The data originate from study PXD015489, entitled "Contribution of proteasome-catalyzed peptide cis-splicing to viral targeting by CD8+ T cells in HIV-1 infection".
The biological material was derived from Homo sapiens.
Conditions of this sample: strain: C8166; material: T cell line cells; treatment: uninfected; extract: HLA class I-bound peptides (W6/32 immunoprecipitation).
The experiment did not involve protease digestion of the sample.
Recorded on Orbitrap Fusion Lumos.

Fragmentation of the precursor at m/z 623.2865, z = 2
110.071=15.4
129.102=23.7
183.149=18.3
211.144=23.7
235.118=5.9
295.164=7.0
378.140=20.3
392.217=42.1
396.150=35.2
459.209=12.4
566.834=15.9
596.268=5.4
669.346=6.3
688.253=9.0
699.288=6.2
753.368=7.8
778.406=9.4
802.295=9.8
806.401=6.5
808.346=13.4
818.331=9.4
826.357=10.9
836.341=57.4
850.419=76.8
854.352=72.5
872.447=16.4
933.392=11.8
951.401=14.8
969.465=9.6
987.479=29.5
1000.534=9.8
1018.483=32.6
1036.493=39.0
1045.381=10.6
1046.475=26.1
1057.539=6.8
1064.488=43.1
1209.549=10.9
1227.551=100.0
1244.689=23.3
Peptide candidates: {"EEHPHSHPLY": "confident, 99%"}
Mods: none; Molecular formula: C56H76N16O17; Share of listed intensity explained: 65%; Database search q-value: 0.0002; Protein match: Forkhead box protein P1 (FOXP1, Q9H334); Location: 294-303; Taxon: Homo sapiens
Fragment assignments:
850.419 → y_7
854.352 → b_7
836.341 → b_7-18
1064.488 → b_9
392.217 → y_3
1036.493 → a_9
396.150 → b_3
987.479 → y_8
1046.475 → b_9-18
211.144 → int(PL)
378.140 → b_3-18
183.149 → int(PL-28)
110.071 → immonium H
951.401 → b_8
459.209 → int(HPHS)
933.392 → b_8-18
826.357 → a_7
969.465 → y_8-18
753.368 → y_6
295.164 → y_2
669.346 → int(PHSHPL)
699.288 → b_6-18
235.118 → int(HP)